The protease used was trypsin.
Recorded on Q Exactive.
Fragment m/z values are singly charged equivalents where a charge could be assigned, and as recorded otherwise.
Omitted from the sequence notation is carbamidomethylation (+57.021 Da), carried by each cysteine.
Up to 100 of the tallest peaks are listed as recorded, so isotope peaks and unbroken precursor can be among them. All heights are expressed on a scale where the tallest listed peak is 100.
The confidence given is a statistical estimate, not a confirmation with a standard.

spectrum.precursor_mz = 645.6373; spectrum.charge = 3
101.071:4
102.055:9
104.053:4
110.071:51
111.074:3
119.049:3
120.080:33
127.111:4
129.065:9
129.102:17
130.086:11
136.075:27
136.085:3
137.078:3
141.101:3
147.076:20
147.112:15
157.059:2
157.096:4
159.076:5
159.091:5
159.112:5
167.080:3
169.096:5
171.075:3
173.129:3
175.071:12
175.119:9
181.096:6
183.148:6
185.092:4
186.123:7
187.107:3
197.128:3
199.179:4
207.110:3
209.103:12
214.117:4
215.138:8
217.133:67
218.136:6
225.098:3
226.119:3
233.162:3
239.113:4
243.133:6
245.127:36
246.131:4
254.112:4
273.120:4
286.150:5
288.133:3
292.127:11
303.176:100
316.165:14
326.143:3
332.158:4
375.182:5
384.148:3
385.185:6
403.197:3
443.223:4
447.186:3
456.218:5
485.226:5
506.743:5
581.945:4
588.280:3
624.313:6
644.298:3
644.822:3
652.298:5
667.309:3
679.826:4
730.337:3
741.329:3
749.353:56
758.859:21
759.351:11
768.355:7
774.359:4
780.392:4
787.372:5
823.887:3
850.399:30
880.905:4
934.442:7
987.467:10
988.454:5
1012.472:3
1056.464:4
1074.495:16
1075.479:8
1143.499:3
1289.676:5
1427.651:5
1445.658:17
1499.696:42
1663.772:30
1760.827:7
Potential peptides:
1. SSPFASANVSHTPSFDQR (0.99)
Modifications: none
Molecular formula: C83H123N25O29
Monoisotopic mass: 1933.8919 Da
Mass error: -0.9 ppm
Explained intensity: 72%
Cleavages seen: 13 of 17
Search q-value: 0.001
Peptide ends: one end was not made by the enzyme
Order not shown by the fragments: A7-V9, S14-F15
Peak annotations: 101.07 -> imm(Q); 110.07 -> imm(H); 111.07 -> imm(H) 13C; 120.08 -> imm(F); 147.08 -> a2+; 157.06 -> b2-H2O+; 157.10 -> internal-SP-CO; 159.08 -> internal-AS; 159.11 -> internal-VS-CO; 167.08 -> internal-SP-H2O; 169.10 -> internal-VS-H2O; 175.07 -> b2+; 175.12 -> y1+; 185.09 -> internal-SP; 186.12 -> internal-NV-CO; 187.11 -> internal-VS; 214.12 -> internal-NV; 217.13 -> internal-PF-CO; 218.14 -> internal-PF-CO 13C; 225.10 -> internal-SH; 239.11 -> internal-HT; 245.13 -> internal-PF; 246.13 -> internal-PF 13C; 254.11 -> b3-H2O+; 273.12 -> internal-SAN; 286.15 -> y2-NH3+; 303.18 -> y2+; 316.17 -> internal-PFA; 326.14 -> internal-SHT; 332.16 -> internal-SPF; 375.18 -> y6++; 403.20 -> internal-SPFA; 447.19 -> internal-PSFD; 485.23 -> y8-H2O++; 588.28 -> internal-PFASAN; 652.30 -> y5+; 679.83 -> y12++; 749.35 -> y6+; 758.86 -> y14++; 759.35 -> b15++; 823.89 -> y15-NH3++; 850.40 -> y7+; 880.91 -> b17++; 987.47 -> y8+; 1056.46 -> y9-H2O+; 1074.50 -> y9+; 1427.65 -> y13-H2O+; 1445.66 -> y13+; 1499.70 -> b15-H2O+; 1663.77 -> y15+; 1760.83 -> y16+